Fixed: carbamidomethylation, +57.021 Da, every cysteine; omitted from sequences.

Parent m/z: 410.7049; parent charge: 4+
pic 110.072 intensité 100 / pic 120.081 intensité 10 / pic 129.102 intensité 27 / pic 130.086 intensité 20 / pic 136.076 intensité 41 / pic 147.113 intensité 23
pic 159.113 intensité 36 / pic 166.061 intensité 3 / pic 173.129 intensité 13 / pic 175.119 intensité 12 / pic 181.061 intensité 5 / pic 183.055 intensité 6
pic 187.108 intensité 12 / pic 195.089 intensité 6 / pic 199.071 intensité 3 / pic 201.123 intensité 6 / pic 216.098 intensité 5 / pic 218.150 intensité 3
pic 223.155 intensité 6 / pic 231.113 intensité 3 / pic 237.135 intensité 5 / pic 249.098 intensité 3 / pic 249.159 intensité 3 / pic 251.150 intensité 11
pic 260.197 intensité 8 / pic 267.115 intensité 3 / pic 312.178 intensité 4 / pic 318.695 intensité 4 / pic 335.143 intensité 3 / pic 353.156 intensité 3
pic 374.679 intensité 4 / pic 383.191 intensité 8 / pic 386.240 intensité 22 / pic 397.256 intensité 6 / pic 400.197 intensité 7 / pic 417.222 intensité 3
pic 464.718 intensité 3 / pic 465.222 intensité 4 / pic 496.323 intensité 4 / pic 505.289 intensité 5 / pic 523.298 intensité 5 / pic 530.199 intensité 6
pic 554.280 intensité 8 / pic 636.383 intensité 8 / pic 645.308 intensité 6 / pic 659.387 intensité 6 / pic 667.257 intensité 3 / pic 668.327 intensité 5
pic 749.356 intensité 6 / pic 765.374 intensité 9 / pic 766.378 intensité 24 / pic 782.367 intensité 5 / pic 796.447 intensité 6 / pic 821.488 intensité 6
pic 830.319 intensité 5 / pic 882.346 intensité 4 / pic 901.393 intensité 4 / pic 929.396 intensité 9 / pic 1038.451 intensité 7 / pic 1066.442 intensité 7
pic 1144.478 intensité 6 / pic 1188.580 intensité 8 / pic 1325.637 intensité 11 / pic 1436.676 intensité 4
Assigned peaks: y1+ 147.113, y2+ 260.197, y3+ 397.256, y4+ 496.323, y5+ 659.387, y6+ 796.447, y10+ 1188.580, y11+ 1325.637, b2+ 187.108, b10+ 1144.478, y1-H2O+ 129.102, y1-NH3+ 130.086, y12-NH3+ 1436.676, a2+ 159.113, internal HG 195.089, internal SQ 216.098, internal HI-CO 223.155, internal VH 237.135, internal HI 251.150, internal SQH 353.156, internal HYV 400.197, imm. H 110.072, imm. Y 136.076
Sequence: VSQHGYGDHYVHIK, 99%
Modifications: none; Elemental formula: C74H106N22O21; Monoisotopic mass: 1638.7903 Da; Error: +0.1 ppm; Intensity explained: 58%; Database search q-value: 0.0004; Neutral mass: 1638.790 Da

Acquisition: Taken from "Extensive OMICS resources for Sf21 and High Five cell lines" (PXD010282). Organisms in this study: Spodoptera frugiperda and Trichoplusia ni. Conditions of this sample: strain: Sf21; material: cells; extract: tryptic peptides, high pH reversed-phase prefractionated; method: MaxQuant Andromeda peak list, HCD FTMS. The proteins had been digested by trypsin. Note that fragments of known charge are reported as if singly charged.